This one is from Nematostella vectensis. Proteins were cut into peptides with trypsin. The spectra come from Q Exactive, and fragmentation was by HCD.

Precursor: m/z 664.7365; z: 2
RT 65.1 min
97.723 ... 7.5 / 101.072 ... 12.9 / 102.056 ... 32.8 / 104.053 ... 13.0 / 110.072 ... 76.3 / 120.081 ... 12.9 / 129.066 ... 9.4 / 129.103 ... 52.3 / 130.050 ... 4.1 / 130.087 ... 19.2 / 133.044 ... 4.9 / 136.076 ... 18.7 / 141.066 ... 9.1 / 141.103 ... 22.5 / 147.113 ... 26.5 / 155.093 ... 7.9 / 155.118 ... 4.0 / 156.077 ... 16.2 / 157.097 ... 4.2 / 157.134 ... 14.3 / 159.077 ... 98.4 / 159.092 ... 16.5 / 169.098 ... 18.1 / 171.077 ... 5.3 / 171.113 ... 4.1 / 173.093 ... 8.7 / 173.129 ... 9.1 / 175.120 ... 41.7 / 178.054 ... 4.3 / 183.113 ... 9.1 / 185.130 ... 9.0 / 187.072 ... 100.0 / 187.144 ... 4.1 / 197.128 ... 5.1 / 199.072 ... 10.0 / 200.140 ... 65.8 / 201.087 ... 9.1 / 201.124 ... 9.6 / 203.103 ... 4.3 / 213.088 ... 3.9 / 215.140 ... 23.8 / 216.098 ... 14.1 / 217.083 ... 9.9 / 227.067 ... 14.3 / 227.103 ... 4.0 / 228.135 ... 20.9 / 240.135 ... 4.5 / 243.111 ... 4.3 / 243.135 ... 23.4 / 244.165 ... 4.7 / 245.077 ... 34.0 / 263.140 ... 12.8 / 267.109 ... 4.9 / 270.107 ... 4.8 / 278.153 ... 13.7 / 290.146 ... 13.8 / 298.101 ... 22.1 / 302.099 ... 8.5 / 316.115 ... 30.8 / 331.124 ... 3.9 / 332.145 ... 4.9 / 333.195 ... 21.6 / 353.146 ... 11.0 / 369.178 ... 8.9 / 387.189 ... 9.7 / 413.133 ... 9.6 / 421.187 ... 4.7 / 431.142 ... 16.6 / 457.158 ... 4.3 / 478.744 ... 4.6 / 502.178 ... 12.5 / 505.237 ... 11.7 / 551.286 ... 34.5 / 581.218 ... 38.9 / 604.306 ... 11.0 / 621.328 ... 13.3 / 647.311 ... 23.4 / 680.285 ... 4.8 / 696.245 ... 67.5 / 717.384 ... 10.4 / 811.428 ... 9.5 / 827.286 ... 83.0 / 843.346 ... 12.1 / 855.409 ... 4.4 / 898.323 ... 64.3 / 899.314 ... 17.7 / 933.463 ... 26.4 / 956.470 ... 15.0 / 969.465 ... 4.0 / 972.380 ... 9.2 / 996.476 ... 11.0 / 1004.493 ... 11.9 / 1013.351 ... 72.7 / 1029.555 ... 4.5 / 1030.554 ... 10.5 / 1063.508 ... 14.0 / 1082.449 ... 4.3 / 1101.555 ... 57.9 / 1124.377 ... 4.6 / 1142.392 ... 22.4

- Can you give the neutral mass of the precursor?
  It comes to 1327.458 Da, via (m/z − 1.00728) × 2.

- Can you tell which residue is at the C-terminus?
  It is arginine (R).

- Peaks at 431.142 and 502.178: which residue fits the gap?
  With a residue mass of 71.037, alanine (A) matches the gap of 71.036.

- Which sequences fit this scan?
  DAEDAMDC[Carbamidomethyl]MDR (very high)

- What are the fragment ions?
  102.056 [imm(E)] | 104.053 [imm(M)] | 133.044 [imm(C(cam))] | 159.077 [a2] | 175.120 [y1] | 187.072 [b2] | 290.146 [y2] | 298.101 [b3-H2O] | 316.115 [b3] | 413.133 [b4-H2O] | 421.187 [y3] | 431.142 [b4] | 502.178 [b5] | 581.218 [y4] | 696.245 [y5] | 827.286 [y6] | 898.323 [y7] | 1013.351 [y8] | 1124.377 [y9-H2O] | 1142.392 [y9]

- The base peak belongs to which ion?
  mz=187.072; ion=b2; description=the first 2 residues (DA), charge 1+

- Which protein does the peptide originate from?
  RRM domain-containing protein (NEMVEDRAFT_v1g108573, A7S877), residues 69 to 79.

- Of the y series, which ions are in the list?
  y1, y2, y3, y4, y5, y6, y7, y8 and y9.